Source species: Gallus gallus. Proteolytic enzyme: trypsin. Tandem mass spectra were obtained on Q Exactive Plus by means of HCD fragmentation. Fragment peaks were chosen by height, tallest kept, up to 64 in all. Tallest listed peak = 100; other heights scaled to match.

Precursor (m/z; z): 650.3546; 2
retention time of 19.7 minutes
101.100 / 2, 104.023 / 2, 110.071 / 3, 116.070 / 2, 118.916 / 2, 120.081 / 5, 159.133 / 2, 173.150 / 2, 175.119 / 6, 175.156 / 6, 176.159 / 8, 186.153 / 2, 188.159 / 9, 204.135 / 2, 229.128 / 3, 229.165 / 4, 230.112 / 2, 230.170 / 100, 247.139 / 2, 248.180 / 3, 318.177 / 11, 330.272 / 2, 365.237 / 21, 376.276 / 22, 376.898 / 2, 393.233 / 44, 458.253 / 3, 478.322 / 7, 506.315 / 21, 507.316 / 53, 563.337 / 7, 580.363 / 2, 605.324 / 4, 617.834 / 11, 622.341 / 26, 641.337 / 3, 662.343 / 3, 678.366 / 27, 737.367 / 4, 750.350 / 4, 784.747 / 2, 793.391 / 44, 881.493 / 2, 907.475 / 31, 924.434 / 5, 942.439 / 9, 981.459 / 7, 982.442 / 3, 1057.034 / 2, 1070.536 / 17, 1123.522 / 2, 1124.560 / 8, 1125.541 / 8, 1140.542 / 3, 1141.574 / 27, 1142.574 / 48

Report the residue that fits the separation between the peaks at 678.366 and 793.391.
It works out to 115.025, which fits aspartate (D) (residue mass 115.027).

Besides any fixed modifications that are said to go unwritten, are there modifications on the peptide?
Yes, this peptide has a TMT 6/10/11-plex tag on the N-terminus and a TMT 6/10/11-plex tag on K7.

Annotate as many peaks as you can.
230.170 cleaved tag
365.237 a1
376.276 y1
393.233 b1
478.322 a2
506.315 b2
507.316 y2
563.337 b3
622.341 y3
678.366 b4
737.367 y4
793.391 b5
907.475 y6
924.434 b6

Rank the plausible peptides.
[TMT6plex]-YLGDDMK[TMT6plex]
Posterior probability: 99%

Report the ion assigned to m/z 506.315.
For m/z 506.315, the assignment is b2: the first 2 residues (YL), charge 1+.

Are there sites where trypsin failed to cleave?
The peptide contains none.

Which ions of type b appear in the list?
b1, b2, b3, b4, b5 and b6.

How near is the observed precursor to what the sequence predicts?
Against the calculated m/z of 650.3546, the error is 0.0 ppm.